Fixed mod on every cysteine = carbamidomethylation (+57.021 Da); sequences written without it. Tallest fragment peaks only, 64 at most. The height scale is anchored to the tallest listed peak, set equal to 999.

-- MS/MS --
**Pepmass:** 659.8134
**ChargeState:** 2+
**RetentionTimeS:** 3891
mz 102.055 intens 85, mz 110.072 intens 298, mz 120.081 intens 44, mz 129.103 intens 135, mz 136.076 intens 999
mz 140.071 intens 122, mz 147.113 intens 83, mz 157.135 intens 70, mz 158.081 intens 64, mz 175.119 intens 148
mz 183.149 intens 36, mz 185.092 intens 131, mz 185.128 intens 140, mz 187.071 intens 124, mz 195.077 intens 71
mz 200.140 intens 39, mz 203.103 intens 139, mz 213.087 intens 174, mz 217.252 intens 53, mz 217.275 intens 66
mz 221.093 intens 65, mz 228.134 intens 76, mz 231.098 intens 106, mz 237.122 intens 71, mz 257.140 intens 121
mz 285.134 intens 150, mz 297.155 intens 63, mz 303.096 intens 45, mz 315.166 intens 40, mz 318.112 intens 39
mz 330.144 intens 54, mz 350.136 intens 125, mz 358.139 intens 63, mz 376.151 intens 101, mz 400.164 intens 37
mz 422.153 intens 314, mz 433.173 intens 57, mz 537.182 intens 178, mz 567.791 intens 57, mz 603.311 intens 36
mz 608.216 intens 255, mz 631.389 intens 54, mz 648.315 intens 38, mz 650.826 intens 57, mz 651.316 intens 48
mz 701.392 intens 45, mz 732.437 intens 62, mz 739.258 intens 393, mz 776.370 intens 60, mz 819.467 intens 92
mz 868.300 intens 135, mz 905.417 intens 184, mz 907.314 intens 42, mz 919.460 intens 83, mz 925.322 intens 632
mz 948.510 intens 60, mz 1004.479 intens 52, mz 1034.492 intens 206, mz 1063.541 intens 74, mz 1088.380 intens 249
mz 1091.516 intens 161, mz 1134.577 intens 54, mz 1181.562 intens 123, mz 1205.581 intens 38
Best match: HFN[Deamidated]SMSGPATLR
Estimated confidence: 0.60
Lower-ranked matches: another sequence or form (confidence 0.40)
Measured neutral mass: 1317.612 Da
Explained peaks: H immonium 110.072, F immonium 120.081, y1+ 175.119, a2+ 257.140, b2+ 285.134, b3+ 400.164, y7+ 701.392, y9+ 919.460, y10+ 1034.492, y11+ 1181.562

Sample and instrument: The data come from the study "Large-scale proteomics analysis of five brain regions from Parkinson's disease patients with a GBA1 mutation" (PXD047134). Organism(s): Homo sapiens. Non-targeted proteomics of post-mortem brain tissue from Parkinson's disease patients with a GBA1 mutation, idiopathic Parkinson's disease patients and matched controls. The study asks how protein levels and pathways differ between these groups across five brain regions. Experimental condition: material: brain tissue; clinical group: idiopathic Parkinson's disease. Proteolysis was carried out with trypsin. Run on Q Exactive HF, fragmented with HCD.